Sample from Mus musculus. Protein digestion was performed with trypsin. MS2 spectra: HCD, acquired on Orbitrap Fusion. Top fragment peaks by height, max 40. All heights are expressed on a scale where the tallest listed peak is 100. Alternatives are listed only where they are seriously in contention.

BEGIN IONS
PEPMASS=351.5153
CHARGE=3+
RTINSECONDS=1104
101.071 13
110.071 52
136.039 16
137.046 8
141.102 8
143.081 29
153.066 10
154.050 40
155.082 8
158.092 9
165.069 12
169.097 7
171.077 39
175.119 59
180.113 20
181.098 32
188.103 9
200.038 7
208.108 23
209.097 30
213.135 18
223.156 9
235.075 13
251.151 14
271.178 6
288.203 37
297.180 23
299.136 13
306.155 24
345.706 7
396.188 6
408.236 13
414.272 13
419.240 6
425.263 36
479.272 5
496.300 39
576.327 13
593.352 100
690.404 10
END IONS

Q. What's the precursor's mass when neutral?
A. With 1.00728 as the proton mass, (m/z − 1.00728) × 3 = 1051.524 Da.

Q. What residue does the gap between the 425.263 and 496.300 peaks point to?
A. The residue matching the gap of 71.037 is alanine (A), residue mass 71.037.

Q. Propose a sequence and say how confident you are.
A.
1. SM[+15.9949]QPPAHLR (confidence 99%)

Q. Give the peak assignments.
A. 101.071 = imm(Q) | 110.071 = imm(H) | 141.102 = PA-CO internal | 158.092 = y1-NH3 | 169.097 = PA internal | 171.077 = b2-CH4SO | 175.119 = y1 | 213.135 = y3^2 | 223.156 = HL-CO internal | 235.075 = b2 | 251.151 = HL internal | 271.178 = y2-NH3 | 288.203 = y2 | 297.180 = y5^2 | 299.136 = b3-CH4SO | 306.155 = PAH internal | 345.706 = y6^2 | 396.188 = b4-CH4SO | 408.236 = y3-NH3 | 419.240 = PAHL internal | 425.263 = y3 | 479.272 = y4-NH3 | 496.300 = y4 | 576.327 = y5-NH3 | 593.352 = y5 | 690.404 = y6

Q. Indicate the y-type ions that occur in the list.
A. y1, y2, y3, y4, y5 and y6.

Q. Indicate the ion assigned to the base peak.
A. The peak at m/z 593.352 belongs to y5, i.e. the last 5 residues (PAHLR), charge 1+.